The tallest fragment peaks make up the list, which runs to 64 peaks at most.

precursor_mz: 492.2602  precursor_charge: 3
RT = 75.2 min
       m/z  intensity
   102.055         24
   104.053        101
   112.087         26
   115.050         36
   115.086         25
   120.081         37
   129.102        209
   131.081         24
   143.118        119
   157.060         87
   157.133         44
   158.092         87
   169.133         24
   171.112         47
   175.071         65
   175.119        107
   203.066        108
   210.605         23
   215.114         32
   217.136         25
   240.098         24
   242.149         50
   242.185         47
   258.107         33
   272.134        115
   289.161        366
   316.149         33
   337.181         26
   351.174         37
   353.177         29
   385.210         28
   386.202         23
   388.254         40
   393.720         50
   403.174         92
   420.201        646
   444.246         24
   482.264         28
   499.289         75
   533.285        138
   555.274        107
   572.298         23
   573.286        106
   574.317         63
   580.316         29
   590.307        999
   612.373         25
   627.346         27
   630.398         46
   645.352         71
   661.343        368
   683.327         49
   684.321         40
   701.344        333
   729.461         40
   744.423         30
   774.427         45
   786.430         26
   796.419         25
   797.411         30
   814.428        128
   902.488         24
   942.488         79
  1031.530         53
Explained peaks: imm. E (102.055) | imm. M (104.053) | imm. R-NH3 (112.087) | int(GG) (115.050) | int(GL-CO) (143.118) | y1-NH3 (158.092) | int(GL) (171.112) | a2 (175.071) | y1 (175.119) | b2 (203.066) | y4 2+ (210.605) | y2-NH3 (215.114) | int(EQ-H2O) (240.098) | int(QL) (242.149) | int(LK) (242.185) | int(EQ) (258.107) | y3-NH3 (272.134) | y3 (289.161) | b3 (316.149) | b6 2+ (351.174) | int(KEQ) (386.202) | y4-NH3 (403.174) | y4 (420.201) | b4 (444.246) | int(LKEQ) (499.289) | y5 (533.285) | b5-H2O (555.274) | b5 (573.286) | y11 2+ (580.316) | y6 (590.307) | y7 (661.343) | b6-NH3 (684.321) | b6 (701.344) | y8 (774.427) | a7 (786.430) | b7-H2O (796.419) | b7 (814.428) | y9 (902.488) | b9 (942.488) | y10 (1031.530)
Best hit: SDLKEQLAGLMGGR 99%
Modified residues: none
Elemental formula: C61H107N19O21S
Precursor mass error: -1.5 ppm
Cleavages seen: 11 of 13
Protein match: ATP-dependent zinc metalloprotease FtsH (ftsH, A0AAX1K1F0)
Location: 494-507
Measured neutral mass: 1473.759 Da

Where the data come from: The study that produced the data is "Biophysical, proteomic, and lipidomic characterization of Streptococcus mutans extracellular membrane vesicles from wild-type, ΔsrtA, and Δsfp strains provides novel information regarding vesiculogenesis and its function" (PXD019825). Sample: Streptococcus mutans serotype C. Recorded for this sample: material: cytoplasmic membrane; medium: Terleckyj defined medium; genotype: srtA deletion. Enzyme: trypsin. The instrument was Q Exactive HF.